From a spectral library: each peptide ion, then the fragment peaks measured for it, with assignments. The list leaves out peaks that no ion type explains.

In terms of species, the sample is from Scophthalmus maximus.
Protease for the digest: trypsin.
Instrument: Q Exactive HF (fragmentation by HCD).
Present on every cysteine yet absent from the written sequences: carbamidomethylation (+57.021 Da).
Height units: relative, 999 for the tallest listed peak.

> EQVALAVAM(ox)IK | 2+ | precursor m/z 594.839
(931.564,531) <y9>
(867.564,248) <y9-CH4SO>
(832.497,889) <y8>
(768.498,321) <y8-CH4SO>
(761.458,651) <y7>
(697.460,227) <y7-CH4SO>
(648.375,999) <y6>
(584.376,314) <y6-CH4SO>
(577.336,419) <y5>
(523.285,135) <b5-H2O>
(478.270,354) <y4>
(428.213,123) <b4>
(414.270,105) <y4-CH4SO>
(410.203,558) <b4-H2O>
(407.232,155) <y3>
(357.177,202) <b3>
(339.167,810) <b3-H2O>
(258.109,798) <b2>
(240.098,738) <b2-H2O>
Assignment confidence: 99%